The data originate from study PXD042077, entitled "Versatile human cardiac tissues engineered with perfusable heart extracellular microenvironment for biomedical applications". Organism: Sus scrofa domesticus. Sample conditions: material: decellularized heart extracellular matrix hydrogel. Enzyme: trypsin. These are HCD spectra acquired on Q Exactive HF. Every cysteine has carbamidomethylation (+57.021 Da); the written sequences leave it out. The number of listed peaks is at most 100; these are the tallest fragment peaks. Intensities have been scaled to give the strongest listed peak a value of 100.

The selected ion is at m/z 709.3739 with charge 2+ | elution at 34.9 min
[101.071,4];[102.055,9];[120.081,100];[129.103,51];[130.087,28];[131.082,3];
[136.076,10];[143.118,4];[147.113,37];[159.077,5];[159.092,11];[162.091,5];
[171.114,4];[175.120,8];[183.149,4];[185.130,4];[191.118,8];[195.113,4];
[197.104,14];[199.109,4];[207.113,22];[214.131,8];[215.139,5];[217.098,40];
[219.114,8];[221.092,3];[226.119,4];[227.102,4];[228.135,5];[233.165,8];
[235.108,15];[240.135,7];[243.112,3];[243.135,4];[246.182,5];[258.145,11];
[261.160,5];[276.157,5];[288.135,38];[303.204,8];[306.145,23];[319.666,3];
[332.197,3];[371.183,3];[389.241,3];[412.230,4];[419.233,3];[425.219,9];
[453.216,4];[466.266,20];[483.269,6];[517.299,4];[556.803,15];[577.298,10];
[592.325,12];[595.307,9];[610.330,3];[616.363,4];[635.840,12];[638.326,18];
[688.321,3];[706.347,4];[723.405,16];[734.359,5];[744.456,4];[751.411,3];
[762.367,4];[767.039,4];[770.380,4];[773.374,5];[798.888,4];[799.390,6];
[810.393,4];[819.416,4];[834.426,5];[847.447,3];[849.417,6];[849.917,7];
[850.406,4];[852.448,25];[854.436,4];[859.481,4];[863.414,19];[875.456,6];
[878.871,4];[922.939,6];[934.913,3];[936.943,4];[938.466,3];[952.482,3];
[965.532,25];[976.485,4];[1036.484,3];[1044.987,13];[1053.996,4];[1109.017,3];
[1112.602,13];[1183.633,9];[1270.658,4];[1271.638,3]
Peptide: FSAFLEKEYGVK
Est. probability: 0.99
PTMs: none; Explained intensity: 69%; Backbone bonds with an ion: 11 of 11; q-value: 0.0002; Precursor neutral mass: 1416.733 Da; Order not shown by the fragments: none
Peaks accounted for: 102.055 imm. E | 120.081 imm. F | 129.103 y1-H2O | 130.087 y1-NH3 | 131.082 internal SA-CO | 136.076 imm. Y | 147.113 y1 | 159.077 internal SA | 191.118 internal AF-CO | 207.113 a2 | 215.139 internal LE-CO | 217.098 b2-H2O | 219.114 internal AF | 221.092 internal YG | 233.165 internal FL-CO | 235.108 b2 | 240.135 internal EK-H2O | 243.135 internal LE | 246.182 y2 | 258.145 internal EK | 261.160 internal FL | 288.135 b3-H2O | 303.204 y3 | 306.145 b3 | 332.197 internal AFL | 419.233 internal SAFL | 425.219 a4 | 453.216 b4 | 466.266 y4 | 483.269 y8++ | 556.803 y9++ | 577.298 y5-H2O | 592.325 y10++ | 595.307 y5 | 635.840 y11++ | 723.405 y6 | 852.448 y7 | 952.482 b8 | 965.532 y8 | 1112.602 y9 | 1183.633 y10 | 1270.658 y11 | 1271.638 b11